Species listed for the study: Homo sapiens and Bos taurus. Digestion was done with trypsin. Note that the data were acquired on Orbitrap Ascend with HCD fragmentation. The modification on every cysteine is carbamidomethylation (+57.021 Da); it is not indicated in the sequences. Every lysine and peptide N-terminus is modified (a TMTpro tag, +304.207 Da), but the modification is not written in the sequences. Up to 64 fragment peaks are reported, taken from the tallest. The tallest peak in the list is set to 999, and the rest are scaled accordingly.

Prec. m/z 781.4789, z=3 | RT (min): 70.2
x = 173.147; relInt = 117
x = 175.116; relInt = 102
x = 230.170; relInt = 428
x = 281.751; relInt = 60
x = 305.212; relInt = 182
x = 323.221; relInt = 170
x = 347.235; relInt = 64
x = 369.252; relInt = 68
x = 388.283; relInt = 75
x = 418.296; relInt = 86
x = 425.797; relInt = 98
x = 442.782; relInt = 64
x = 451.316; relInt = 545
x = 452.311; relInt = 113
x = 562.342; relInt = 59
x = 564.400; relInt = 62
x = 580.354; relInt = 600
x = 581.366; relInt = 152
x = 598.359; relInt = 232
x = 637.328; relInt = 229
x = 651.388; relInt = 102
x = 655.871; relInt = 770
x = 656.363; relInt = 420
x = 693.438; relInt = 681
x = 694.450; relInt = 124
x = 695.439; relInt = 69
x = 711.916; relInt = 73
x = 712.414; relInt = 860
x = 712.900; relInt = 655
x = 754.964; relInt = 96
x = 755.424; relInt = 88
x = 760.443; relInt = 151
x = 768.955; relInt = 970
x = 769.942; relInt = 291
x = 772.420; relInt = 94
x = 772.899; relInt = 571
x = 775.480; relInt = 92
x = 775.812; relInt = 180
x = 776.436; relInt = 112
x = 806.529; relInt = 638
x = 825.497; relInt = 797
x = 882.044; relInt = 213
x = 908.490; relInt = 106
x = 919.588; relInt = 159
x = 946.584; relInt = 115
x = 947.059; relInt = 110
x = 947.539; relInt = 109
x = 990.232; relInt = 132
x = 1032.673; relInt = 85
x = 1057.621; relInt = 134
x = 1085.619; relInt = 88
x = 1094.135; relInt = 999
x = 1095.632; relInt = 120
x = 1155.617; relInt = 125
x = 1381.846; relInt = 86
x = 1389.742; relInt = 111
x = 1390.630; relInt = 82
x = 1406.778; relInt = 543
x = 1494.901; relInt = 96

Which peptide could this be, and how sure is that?
KLTEDDLILLEK - firm

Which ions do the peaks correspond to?
451.316: y1 | 580.354: y2 | 693.438: y3 | 806.529: y4 | 1032.673: y6 | 369.252: b1++ | 425.797: b2++ | 598.359: b5++ | 655.871: b6++ | 712.414: b7++ | 768.955: b8++ | 825.497: b9++ | 882.044: b10++ | 562.342: y2-H2O | 1406.778: b7-NH3 | 760.443: b8-NH3++ | 775.480: precursor-H2O+++ | 775.812: precursor-NH3+++ | 305.212: cleaved tag

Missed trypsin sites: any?
1 in total, after K1.